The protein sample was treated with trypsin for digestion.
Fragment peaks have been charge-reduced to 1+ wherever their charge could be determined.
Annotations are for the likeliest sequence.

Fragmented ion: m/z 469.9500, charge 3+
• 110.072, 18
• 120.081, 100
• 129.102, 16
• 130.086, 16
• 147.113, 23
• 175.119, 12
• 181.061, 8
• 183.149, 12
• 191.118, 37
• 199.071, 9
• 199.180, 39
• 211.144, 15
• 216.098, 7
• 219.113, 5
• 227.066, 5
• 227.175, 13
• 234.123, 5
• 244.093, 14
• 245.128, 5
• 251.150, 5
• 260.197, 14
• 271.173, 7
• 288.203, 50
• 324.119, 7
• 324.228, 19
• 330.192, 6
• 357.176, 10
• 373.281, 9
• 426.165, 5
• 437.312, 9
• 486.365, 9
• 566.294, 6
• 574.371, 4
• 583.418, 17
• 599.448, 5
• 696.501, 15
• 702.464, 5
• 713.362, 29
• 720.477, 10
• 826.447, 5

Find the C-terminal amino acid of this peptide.
Lysine, written K.

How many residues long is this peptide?
12 residues in total.

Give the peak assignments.
H immonium	110.072
F immonium	120.081
y1-H2O	129.102
y1-NH3	130.086
y1	147.113
int PI-CO	183.149
a2	191.118
int LI-CO	199.180
int PI	211.144
int NE-CO	216.098
b2	219.113
int LI	227.175
int NE	244.093
int IH	251.150
y2	260.197
int PII	324.228
int NEL	357.176
y3	373.281
int PIIL	437.312
y4	486.365
y5	583.418
y6	720.477

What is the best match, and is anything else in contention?
AFNELIHPIILK
ID confidence: 0.99